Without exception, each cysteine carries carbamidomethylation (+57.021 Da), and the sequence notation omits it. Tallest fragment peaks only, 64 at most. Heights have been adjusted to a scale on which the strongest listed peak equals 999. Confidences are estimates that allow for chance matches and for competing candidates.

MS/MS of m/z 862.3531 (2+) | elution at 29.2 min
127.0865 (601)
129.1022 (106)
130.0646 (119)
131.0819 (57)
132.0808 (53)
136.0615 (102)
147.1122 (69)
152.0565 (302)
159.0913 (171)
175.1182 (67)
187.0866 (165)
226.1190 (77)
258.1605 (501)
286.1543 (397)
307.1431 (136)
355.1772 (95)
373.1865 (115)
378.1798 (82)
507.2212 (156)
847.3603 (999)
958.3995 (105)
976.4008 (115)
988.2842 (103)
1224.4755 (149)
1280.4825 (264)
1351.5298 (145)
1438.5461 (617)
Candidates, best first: {"VWSAGSCEPQDEACK": "99%"}
Mods: only the fixed ones
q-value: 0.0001
Protein match: Anaphase-promoting complex subunit 4 WD40 domain-containing protein (PANT1444_LOCUS3719, A0A7S0E4G5)
Residues: 285-299
Protein's organism: Phaeocystis antarctica
Stretches of unproven order: V1-W2, G5-C7, P9-D11
Peak annotations: 147.1122 is y1 | 307.1431 is y2 | 378.1798 is y3 | 507.2212 is y4 | 847.3603 is y7 | 976.4008 is y8 | 1280.4825 is y11 | 1351.5298 is y12 | 1438.5461 is y13 | 286.1543 is b2 | 373.1865 is b3 | 129.1022 is y1-H2O | 958.3995 is y8-H2O | 355.1772 is b3-H2O | 258.1605 is a2 | 226.1190 is internal-PQ | 159.0913 is W immonium

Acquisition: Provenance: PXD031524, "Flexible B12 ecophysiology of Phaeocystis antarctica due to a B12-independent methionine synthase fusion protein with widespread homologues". Sample species: Phaeocystis antarctica. Protease used: trypsin. Measurements were performed with Q Exactive as the instrument.